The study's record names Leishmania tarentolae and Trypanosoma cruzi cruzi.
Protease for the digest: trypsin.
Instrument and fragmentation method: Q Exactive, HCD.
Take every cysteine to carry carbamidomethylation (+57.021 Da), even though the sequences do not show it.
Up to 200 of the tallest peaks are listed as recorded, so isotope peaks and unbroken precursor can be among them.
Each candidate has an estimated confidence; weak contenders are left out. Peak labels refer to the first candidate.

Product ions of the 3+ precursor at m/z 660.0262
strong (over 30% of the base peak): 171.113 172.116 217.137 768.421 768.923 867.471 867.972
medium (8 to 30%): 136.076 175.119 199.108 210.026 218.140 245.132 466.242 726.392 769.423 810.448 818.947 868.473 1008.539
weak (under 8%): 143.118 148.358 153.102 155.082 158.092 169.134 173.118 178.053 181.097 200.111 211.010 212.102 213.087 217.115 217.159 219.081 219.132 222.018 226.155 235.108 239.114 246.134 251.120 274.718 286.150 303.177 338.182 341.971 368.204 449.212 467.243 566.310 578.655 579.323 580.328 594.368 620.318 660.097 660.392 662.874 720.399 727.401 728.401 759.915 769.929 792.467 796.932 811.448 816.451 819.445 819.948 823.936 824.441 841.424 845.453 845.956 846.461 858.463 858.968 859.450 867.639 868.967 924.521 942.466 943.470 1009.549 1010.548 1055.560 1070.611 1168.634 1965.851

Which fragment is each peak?
Y immonium 136.076
y_1-17 158.092
int PT-28 171.113
y_1 175.119
int PT-18 181.097
int PT 199.108
int PT iso1 200.111
int PN 212.102
a_2 217.137
a_2 iso1 218.140
b_2 245.132
b_2 iso1 246.134
y_2-17 286.150
y_2 303.177
int PNR 368.204
y_3-17 449.212
y_3 466.242
y_3 iso1 467.243
int PTPNR 566.310
y_4 579.323
y_4 iso1 580.328
y_10^2 662.874
y_5 726.392
y_5 iso1 727.401
y_5 iso2 728.401
y_12-17^2 759.915
y_12^2 768.421
y_12^2 iso1 768.923
y_12^2 iso2 769.423
y_12^2 iso3 769.929
y_13^2 818.947
y_13^2 iso1 819.445
y_13^2 iso2 819.948
y_6 841.424
y_14-18^2 858.463
y_14-17^2 858.968
y_14^2 867.471
y_14^2 iso1 867.972
y_14^2 iso2 868.473
y_7 942.466
y_7 iso1 943.470
y_8 1055.560
y_9 1168.634

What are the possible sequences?
MLPTPNRLLTDFLYQR (prob. 0.99)

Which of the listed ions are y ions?
y1, y2, y3, y4, y5, y6, y7, y8, y9, y10, y12, y13 and y14.

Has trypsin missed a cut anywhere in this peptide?
1, after R7.

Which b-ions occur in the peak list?
b2.